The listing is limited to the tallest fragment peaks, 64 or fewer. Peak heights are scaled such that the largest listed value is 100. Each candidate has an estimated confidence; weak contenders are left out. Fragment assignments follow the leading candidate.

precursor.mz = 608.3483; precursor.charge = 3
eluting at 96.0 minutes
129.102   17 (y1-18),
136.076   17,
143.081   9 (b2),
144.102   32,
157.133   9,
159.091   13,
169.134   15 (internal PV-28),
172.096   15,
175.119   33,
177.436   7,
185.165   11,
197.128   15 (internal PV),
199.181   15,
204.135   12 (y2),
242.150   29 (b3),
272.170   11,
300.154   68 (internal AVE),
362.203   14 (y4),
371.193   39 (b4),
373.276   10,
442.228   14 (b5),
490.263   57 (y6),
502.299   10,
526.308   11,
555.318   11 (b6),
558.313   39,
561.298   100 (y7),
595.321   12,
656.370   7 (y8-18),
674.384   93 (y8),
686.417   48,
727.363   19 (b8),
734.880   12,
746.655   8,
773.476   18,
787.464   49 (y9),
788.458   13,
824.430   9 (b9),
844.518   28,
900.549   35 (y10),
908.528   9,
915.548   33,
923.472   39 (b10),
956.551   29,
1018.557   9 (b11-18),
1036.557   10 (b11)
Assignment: AAVEALDGPVLLLAGAGTGK
Certainty: 0.99
Chemical formula: C81H139N21O26
Backbone bonds with an ion: 14 of 19
Protein: DNA 3'-5' helicase (Pden_4295, A1BA15)
Position in protein: 41-60
Order taken from the database: D7-G8, G15-A16, G17-T18, G19-K20

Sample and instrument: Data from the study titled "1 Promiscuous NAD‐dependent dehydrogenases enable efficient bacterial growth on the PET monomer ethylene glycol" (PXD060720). Sample source (organism): Paracoccus denitrificans SD1. Sample details: material: cells. The sample was digested using trypsin. MS/MS on Orbitrap Exploris 480, fragmentation by HCD.